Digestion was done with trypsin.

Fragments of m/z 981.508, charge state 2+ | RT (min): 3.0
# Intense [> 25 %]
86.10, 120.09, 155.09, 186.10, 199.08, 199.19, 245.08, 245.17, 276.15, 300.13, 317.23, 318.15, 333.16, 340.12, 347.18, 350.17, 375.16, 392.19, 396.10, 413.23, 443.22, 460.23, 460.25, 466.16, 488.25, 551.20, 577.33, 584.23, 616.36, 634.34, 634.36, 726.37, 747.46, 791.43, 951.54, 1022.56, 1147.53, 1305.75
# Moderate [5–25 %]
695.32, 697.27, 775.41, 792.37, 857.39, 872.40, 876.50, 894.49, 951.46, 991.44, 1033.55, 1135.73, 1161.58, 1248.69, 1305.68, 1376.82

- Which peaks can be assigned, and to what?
  317.23 -> y3, 577.33 -> y5, 634.36 -> y6, 747.46 -> y7, 894.49 -> y8, 951.54 -> y9, 1022.56 -> y10, 1248.69 -> y12, 1305.75 -> y13, 1376.82 -> y14, 245.08 -> b2, 616.36 -> y12-NH3++, 697.27 -> b7-NH3, 300.13 -> NNA internal, 318.15 -> GPY internal, 375.16 -> GPYG internal

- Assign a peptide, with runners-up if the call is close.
  EDLNNAGLIAGFIGPYGLK (very strong)

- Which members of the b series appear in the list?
  b2.